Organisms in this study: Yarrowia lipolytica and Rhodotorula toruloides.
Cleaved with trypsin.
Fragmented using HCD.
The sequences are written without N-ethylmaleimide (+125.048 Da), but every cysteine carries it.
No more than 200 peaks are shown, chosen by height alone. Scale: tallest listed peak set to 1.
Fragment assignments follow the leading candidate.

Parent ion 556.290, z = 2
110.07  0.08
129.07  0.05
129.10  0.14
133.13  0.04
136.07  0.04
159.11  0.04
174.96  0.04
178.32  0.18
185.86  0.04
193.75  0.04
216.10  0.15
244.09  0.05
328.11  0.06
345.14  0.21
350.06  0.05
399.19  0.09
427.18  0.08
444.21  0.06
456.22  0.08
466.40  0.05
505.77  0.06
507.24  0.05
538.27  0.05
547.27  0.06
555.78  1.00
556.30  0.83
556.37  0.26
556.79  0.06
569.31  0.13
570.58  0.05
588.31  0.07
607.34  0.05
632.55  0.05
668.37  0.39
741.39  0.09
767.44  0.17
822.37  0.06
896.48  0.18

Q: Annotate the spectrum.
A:
y4: 456.22
y5 +I: 569.31
y6 +V: 668.37
y7 +V: 767.44
y8 +E: 896.48
y9^2 +N: 505.77
b2 +TN: 216.10
b3 +E: 345.14
b4 +V: 444.21
y1-H2O: 129.10
b3-NH3: 328.11
b4-NH3: 427.18
int. NE: 244.09
imm(H): 110.07

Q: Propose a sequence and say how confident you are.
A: TNEVVIN[+0.9840]GHK [fairly high]

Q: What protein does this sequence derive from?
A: RHTO0S05e10682g1_1 (RHTO0S_05e10682g, A0A061ATS0, Rhodotorula toruloides), residues 183 to 192 (shared; other genes: 2).

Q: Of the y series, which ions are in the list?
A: y4, y5, y6, y7, y8 and y9.